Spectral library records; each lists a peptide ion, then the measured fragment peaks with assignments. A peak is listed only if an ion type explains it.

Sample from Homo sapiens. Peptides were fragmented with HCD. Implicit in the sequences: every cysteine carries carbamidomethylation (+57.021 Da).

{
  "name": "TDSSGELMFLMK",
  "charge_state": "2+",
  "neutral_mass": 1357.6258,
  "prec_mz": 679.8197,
  "mz_values": [102.06, 104.05, 120.08, 129.10, 130.09, 145.06, 147.08, 147.11, 157.06, 175.07, 187.07, 189.09, 217.08, 245.13, 261.16, 274.10, 278.15, 286.10, 300.16, 304.11, 391.24, 392.20, 538.31, 669.34, 782.43, 968.49],
  "intensity_values": [115, 139, 318, 357, 244, 105, 102, 493, 104, 114, 119, 515, 1000, 114, 111, 111, 428, 177, 137, 103, 240, 245, 282, 189, 184, 145],
  "ion": ["Imm-E", "Imm-M", "Imm-F", "y1-H2O", "y1-NH3", "internal SG", "internal SS-CO", "y1", "internal SS-H2O", "internal SS", "internal GE", "a2", "b2", "internal LM", "internal FL", "internal SGE", "y2", "b3-H2O", "internal GEL", "b3", "y3", "internal LMF", "y4", "y5", "y6", "y8"]
}
Probability correct: 99%

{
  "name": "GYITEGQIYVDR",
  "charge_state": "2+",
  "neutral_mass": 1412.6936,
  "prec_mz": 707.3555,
  "mz_values": [101.07, 102.06, 112.09, 136.08, 158.09, 175.12, 186.09, 187.14, 193.10, 197.13, 203.10, 213.09, 215.14, 221.09, 231.10, 290.15, 378.17, 389.22, 552.28, 665.36, 850.44, 979.49, 1080.53],
  "intensity_values": [191, 127, 98, 1000, 193, 893, 214, 120, 778, 145, 167, 115, 239, 506, 206, 128, 122, 152, 322, 194, 769, 358, 626],
  "ion": ["Imm-Q", "Imm-E", "Imm-R-NH3", "Imm-Y", "y1-NH3", "y1", "internal GQ", "internal IT-CO", "a2", "internal IT-H2O", "internal TE-CO", "internal TE-H2O", "internal IT", "b2", "internal TE", "y2", "internal YVD", "y3", "y4", "y5", "y7", "y8", "y9"]
}
Probability correct: 99%

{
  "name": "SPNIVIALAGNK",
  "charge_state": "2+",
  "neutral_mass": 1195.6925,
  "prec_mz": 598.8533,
  "mz_values": [129.10, 130.09, 147.11, 157.10, 185.09, 185.13, 185.16, 200.14, 212.10, 213.16, 228.13, 261.16, 282.11, 284.20, 299.14, 318.18, 325.19, 384.22, 389.21, 412.22, 502.30, 573.33, 686.42, 785.49, 898.57],
  "intensity_values": [1000, 261, 389, 774, 962, 305, 196, 489, 683, 230, 308, 642, 253, 325, 713, 562, 303, 483, 740, 400, 442, 635, 786, 799, 207],
  "ion": ["y1-H2O", "y1-NH3", "y1", "a2", "b2", "internal IA", "internal IV-CO", "internal NI-CO", "internal PN", "internal IV", "internal NI", "y2", "b3-NH3", "internal VIA", "b3", "y3", "internal PNI", "a4", "y4", "b4", "y5", "y6", "y7", "y8", "y9"]
}
Probability correct: 99%